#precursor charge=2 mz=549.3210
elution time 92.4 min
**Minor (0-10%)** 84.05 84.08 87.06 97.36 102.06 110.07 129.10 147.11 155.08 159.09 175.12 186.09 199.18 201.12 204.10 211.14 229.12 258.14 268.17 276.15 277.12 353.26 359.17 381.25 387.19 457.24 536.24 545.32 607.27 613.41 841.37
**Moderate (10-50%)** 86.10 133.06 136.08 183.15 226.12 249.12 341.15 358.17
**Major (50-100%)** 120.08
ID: LGPILFVPGAN (0.99)
Mods: none
Molecular formula: C53H84N12O13
Cleavages seen: 6 of 10
From protein: NAD-dependent epimerase/dehydratase (Pden_0492, A1AZB0)
Residues: 173-183
Organism: Paracoccus denitrificans
Neutral mass: 1096.627 Da
Order taken from the database: L1-P3, L5-F6, P8-G9
Peak identities: 86.10 is Imm-L/I, 87.06 is Imm-N, 120.08 is Imm-F, 133.06 is y1, 155.08 is internal GP, 183.15 is internal PI-CO, 204.10 is y2, 211.14 is internal PI, 226.12 is internal PGA, 268.17 is b3, 341.15 is y4-NH3, 353.26 is a4, 358.17 is y4, 381.25 is b4, 457.24 is y5

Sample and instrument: The analysed material came from Paracoccus denitrificans SD1. Recorded for this sample: material: cells. Peptides were produced with trypsin as the protease. Acquired on Orbitrap Exploris 480 with HCD.